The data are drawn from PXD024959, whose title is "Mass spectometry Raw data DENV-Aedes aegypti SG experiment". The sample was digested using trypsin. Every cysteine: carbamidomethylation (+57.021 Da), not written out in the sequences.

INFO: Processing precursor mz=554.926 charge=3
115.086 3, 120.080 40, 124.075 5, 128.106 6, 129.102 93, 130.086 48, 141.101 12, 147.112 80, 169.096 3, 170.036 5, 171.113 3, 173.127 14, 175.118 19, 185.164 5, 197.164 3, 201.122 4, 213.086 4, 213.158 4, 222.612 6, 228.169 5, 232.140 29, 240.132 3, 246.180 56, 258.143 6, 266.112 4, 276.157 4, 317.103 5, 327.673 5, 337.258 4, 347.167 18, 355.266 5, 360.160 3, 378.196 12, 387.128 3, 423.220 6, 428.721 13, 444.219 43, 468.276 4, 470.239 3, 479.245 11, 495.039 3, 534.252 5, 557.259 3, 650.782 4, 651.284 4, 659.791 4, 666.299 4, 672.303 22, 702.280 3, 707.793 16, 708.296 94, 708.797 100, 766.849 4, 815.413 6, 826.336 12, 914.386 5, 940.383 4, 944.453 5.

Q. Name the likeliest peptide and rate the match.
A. KIISEEDEM(ox)QPN(deam)GR
P(correct): 99%

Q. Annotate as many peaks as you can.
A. 444.219 -> y4 | 232.140 -> y2 | 175.118 -> y1 | 347.167 -> y3 | 222.612 -> y4(2+) | 815.413 -> b7 | 355.266 -> b3 | 944.453 -> b8 | 337.258 -> b3-18 | 702.280 -> y6-17 | 360.160 -> y6(2+)

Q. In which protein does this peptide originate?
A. long-chain-fatty-acid--CoA ligase (5574220, A0A6I8TDH3, Aedes aegypti), residues 108 to 121 (shared; other genes: 1).

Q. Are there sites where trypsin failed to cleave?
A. The enzyme failed to cut after K1, giving a count of 1.

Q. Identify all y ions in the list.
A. y1, y2, y3, y4 and y6.

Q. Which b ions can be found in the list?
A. b3, b7 and b8.